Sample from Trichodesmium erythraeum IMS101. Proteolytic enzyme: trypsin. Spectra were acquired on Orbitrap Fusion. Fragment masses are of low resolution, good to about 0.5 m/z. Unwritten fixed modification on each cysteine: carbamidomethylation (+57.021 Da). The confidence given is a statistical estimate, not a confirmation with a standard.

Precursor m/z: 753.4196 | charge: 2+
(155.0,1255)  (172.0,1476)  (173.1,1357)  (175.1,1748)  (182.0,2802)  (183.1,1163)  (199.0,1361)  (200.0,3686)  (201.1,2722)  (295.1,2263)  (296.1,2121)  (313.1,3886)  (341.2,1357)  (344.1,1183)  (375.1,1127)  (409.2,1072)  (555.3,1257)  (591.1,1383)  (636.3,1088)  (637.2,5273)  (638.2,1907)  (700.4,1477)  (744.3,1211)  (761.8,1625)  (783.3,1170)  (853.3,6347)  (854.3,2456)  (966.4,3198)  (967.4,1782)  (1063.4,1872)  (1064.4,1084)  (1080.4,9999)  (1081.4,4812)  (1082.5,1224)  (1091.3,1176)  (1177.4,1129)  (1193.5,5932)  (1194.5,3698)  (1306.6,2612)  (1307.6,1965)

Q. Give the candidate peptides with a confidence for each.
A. QALINLTDYVLSR (confidence 99%)

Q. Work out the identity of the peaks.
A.
175.1  y1
375.1  y3
637.2  y5
853.3  y7
966.4  y8
1080.4  y9
1193.5  y10
1306.6  y11
200.0  b2
313.1  b3
1063.4  y9-NH3
182.0  b2-H2O
295.1  b3-H2O
409.2  b4-NH3
636.3  b6-NH3
172.0  a2
744.3  parent-H2O++
638.2  y5 M+1
854.3  y7 M+1
967.4  y8 M+1
1064.4  y9-NH3 M+1
1081.4  y9 M+1
1194.5  y10 M+1
1307.6  y11 M+1

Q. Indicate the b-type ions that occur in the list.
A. b2 and b3.

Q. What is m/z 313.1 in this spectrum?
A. The peak at m/z 313.1 is b3: the first 3 residues (QAL), charge 1+.

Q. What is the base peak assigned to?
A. m/z 1080.4 is labelled y9, which refers to the last 9 residues (NLTDYVLSR), charge 1+.

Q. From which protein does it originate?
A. Trans-hexaprenyltranstransferase (Tery_0157, Q11A23), residues 309 to 321.